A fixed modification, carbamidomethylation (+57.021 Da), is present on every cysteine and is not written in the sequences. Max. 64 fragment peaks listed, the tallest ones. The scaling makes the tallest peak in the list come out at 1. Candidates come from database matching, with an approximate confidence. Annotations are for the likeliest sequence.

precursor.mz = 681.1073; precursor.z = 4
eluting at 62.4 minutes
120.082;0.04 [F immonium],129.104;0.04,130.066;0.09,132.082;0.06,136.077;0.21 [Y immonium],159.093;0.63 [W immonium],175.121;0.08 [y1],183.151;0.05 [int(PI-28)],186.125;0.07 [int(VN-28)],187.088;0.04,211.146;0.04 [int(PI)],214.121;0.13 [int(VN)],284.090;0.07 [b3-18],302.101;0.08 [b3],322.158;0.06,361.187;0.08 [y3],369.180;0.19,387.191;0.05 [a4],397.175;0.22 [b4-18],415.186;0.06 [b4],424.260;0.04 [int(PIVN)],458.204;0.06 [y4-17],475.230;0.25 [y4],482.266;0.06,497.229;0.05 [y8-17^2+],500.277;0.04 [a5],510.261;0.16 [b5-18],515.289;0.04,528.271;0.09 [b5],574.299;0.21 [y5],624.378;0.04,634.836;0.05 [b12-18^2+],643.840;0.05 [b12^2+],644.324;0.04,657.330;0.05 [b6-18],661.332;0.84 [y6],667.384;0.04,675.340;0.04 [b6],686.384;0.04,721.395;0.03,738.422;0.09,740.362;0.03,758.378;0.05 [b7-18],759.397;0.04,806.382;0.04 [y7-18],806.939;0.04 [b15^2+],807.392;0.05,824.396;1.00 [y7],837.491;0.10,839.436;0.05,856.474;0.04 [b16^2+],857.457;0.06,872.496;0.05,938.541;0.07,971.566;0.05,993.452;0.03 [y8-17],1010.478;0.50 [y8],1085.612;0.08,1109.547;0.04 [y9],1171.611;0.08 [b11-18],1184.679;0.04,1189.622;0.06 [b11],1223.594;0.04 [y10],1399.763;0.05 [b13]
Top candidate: EGDLLFTVAKDPIVNVWYSVNGER (99%)
Modifications: none; Elemental formula: C124H189N31O38; Calculated monoisotopic mass: 2720.3810 Da; Mass error: +7.0 ppm; Backbone bonds with an ion: 16 of 23; Protein's organism: Homo sapiens; Order not fixed by the main ion series: E1-D3, T7-D11, G22-E23

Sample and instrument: Sample from Homo sapiens. Digestion: trypsin. Fragment ions were generated by HCD.